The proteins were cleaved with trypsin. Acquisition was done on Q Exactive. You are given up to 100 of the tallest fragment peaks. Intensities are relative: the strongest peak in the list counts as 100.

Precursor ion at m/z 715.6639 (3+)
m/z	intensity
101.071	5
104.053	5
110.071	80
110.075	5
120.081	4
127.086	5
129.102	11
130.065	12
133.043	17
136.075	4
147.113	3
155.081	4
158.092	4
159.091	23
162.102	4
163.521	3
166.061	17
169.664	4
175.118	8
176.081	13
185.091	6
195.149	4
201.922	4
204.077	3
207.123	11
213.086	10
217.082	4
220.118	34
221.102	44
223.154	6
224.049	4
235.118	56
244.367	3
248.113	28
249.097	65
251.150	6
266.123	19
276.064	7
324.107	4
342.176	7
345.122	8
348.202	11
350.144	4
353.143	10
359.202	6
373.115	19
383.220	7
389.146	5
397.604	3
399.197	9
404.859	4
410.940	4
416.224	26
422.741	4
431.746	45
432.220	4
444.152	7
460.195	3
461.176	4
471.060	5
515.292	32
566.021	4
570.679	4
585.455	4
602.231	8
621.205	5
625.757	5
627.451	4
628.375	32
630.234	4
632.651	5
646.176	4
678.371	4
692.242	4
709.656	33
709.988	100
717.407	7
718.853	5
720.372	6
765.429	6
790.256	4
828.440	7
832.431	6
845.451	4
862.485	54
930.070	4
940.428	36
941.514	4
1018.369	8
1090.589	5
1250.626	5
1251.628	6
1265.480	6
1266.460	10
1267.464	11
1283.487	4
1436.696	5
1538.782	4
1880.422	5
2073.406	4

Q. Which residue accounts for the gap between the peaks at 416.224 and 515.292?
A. The two peaks differ by 99.068; this matches valine (V), residue mass 99.068.

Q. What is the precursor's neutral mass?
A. That works out to 2143.970 Da: (m/z − 1.00728) × 3.

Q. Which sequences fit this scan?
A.
  QHPDC[Carbamidomethyl]AWC[Carbamidomethyl]LDPHLVGPSR (prob. 99%)

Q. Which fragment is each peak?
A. a1 at 101.071, H immonium at 110.071, GP-CO internal at 127.086, C(cam) immonium at 133.043, GP internal at 155.081, y1-NH3 at 158.092, W immonium at 159.091, y1 at 175.118, PS internal at 185.091, HP-CO internal at 207.123, PD internal at 213.086, HL-CO internal at 223.154, HP internal at 235.118, b2-H2O at 248.113, b2-NH3 at 249.097, HL internal at 251.150, b2 at 266.123, DC[Carbamidomethyl] internal at 276.064, y3-NH3 at 342.176, PHL internal at 348.202, HPD internal at 350.144, y3 at 359.202, PDC[Carbamidomethyl] internal at 373.115, y7++ at 383.220, C[Carbamidomethyl]LD internal at 389.146, y4-NH3 at 399.197, y4 at 416.224, y8-H2O++ at 422.741, y8++ at 431.746, PDC[Carbamidomethyl]A internal at 444.152, b4-H2O at 460.195, b4-NH3 at 461.176, y5 at 515.292, b5-NH3 at 621.205, y6 at 628.375, PDC[Carbamidomethyl]AW internal at 630.234, b6-NH3 at 692.242, prec-H2O+++ at 709.656, prec-NH3+++ at 709.988, y12++ at 718.853, y7 at 765.429, PDC[Carbamidomethyl]AWC[Carbamidomethyl] internal at 790.256, y8-NH3 at 845.451, y8 at 862.485, y16++ at 940.428, y10 at 1090.589, y11 at 1250.626, y11 13C at 1251.628, b10-H2O at 1265.480, b10-NH3 at 1266.460, b10-NH3 13C at 1267.464, b10 at 1283.487, y12 at 1436.696

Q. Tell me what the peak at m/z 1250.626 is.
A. m/z 1250.626 is assigned as y11, that is, the last 11 residues (CLDPHLVGPSR), charge 1+.

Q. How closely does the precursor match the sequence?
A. Computed m/z 715.6633, giving +0.9 ppm error.

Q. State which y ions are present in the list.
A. y1, y3, y4, y5, y6, y7, y8, y10, y11, y12 and y16.

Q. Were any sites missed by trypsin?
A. No, none.